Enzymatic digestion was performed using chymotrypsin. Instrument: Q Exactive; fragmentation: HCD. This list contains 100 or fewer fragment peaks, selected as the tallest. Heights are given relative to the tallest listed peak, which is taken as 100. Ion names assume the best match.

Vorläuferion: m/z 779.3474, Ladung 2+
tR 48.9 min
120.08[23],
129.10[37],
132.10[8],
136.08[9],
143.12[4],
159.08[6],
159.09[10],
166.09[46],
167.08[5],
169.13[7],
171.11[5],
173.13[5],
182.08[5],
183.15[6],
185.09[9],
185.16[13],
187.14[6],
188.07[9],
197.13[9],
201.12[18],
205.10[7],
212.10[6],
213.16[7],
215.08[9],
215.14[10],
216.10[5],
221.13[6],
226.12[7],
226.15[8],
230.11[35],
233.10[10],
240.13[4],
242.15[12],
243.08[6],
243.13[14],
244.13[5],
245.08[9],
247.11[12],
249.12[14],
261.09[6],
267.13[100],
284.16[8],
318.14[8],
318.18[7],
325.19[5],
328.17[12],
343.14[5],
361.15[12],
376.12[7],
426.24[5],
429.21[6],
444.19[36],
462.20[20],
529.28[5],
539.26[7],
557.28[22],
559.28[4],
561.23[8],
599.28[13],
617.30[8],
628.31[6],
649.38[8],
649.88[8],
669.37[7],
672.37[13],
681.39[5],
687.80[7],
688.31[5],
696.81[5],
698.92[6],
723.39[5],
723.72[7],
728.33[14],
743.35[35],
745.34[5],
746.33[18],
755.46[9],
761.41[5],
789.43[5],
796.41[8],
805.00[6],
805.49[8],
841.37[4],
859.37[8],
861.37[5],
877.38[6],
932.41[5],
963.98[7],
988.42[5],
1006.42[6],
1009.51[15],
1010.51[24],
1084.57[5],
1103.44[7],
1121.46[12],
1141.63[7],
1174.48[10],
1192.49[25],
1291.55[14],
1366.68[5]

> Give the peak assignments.
166.09 = y1 +F, 267.13 = y2 +T, 261.09 = b2 +EM, 376.12 = b3 +D, 617.30 = b5 +KL, 746.33 = b6 +E, 877.38 = b7 +M, 1006.42 = b8 +E, 1121.46 = b9 +D, 561.23 = b9^2, 1192.49 = b10 +A, 1291.55 = b11 +V, 696.81 = b12^2 +T, 249.12 = y2-H2O, 243.08 = b2-H2O, 599.28 = b5-H2O, 728.33 = b6-H2O, 859.37 = b7-H2O, 988.42 = b8-H2O, 1103.44 = b9-H2O, 1174.48 = b10-H2O, 687.80 = b12-H2O^2, 233.10 = a2, 120.08 = F immonium

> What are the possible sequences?
EMDKLEMEDAVTF (confident, 99%)

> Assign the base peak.
The ion y2 accounts for m/z 267.13: the last 2 residues (TF), charge 1+.

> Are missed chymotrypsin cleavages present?
Yes: after L5 (1 in all).

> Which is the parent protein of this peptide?
FAST kinase domain-containing protein 2, mitochondrial (FASTKD2, Q9NYY8), residues 676 to 688.

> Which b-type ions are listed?
b2, b3, b5, b6, b7, b8, b9, b10, b11 and b12.